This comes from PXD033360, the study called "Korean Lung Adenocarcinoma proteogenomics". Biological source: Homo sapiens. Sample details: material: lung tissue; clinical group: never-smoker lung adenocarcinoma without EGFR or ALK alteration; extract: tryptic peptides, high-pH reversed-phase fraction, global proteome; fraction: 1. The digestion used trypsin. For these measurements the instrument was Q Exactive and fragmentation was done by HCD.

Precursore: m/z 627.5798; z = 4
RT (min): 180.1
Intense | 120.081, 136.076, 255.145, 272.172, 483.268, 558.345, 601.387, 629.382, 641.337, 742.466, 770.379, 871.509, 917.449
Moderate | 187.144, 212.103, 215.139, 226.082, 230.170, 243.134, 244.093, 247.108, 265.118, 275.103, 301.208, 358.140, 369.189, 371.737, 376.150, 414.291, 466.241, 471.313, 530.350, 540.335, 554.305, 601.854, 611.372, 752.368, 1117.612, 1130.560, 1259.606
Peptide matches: {"[+229.1629]-ALGSAIEYTIENVFESAPNPR": "very strong"}
Calculated monoisotopic mass: 2506.2907 Da
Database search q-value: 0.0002
Source protein: Collagen alpha-3(VI) chain (COL6A3, P12111)
Protein positions: 2714-2734
Species: Homo sapiens
Neutral mass: 2506.290 Da
Stretches of unproven order: Y8-I10, N12-V13, P18-N19, P20-R21
Labelled peaks: 272.172 (y2) | 483.268 (y4) | 554.305 (y5) | 641.337 (y6) | 770.379 (y7) | 917.449 (y8) | 1130.560 (y10) | 1259.606 (y11) | 301.208 (b1) | 414.291 (b2) | 471.313 (b3) | 558.345 (b4) | 629.382 (b5) | 742.466 (b6) | 871.509 (b7) | 255.145 (y2-NH3) | 369.189 (y3-NH3) | 466.241 (y4-NH3) | 752.368 (y7-H2O) | 540.335 (b4-H2O) | 611.372 (b5-H2O) | 1117.612 (b9-H2O) | 530.350 (a4) | 601.387 (a5) | 187.144 (internal TI-CO) | 212.103 (internal PN) | 215.139 (internal TI) | 226.082 (internal EN-H2O) | 243.134 (internal IE) | 244.093 (internal EN) | 247.108 (internal YT-H2O) | 265.118 (internal YT) | 120.081 (immonium F) | 136.076 (immonium Y) | 230.170 (cleaved tag)